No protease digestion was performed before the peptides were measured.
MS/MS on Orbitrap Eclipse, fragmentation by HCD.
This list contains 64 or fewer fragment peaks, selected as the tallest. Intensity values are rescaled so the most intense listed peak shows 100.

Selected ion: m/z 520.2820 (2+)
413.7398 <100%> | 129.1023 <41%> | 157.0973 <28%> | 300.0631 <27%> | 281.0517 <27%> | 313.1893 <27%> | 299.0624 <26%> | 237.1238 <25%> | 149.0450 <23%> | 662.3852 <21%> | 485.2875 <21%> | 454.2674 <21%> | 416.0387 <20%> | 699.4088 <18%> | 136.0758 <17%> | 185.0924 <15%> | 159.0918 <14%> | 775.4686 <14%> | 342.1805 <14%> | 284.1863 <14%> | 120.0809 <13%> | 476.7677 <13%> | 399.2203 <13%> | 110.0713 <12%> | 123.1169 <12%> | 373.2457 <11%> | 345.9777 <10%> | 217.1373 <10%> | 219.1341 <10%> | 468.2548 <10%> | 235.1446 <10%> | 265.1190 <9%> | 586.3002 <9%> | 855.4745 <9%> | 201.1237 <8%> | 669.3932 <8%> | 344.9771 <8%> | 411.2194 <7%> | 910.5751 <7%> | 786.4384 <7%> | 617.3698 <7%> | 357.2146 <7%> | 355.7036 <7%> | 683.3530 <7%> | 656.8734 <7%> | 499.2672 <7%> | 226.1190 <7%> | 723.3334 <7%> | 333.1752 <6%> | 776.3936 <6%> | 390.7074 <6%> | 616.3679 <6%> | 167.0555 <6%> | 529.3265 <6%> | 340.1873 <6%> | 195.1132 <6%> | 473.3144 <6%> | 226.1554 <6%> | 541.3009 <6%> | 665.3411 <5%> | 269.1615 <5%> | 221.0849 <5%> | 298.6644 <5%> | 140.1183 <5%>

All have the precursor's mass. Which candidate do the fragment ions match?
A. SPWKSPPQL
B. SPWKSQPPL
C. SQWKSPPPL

The peptide is SPWKSPPQL (A). Number of matched b and y ions: 12 for A, 8 for B and 1 for C.

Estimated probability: 99%
Annotation:
m/z 157.0973: a2+
m/z 159.0918: immonium W
m/z 185.0924: b2+
m/z 313.1893: int. KSP
m/z 333.1752: b6-H2O++
m/z 340.1873: y3-NH3+
m/z 342.1805: b6++
m/z 357.2146: y3+
m/z 390.7074: b7++
m/z 454.2674: y4+
m/z 468.2548: y8-NH3++
m/z 476.7677: y8++
m/z 499.2672: b4+
m/z 541.3009: y5+
m/z 586.3002: b5+
m/z 665.3411: b6-H2O+
m/z 669.3932: y6+
m/z 683.3530: b6+
m/z 855.4745: y7+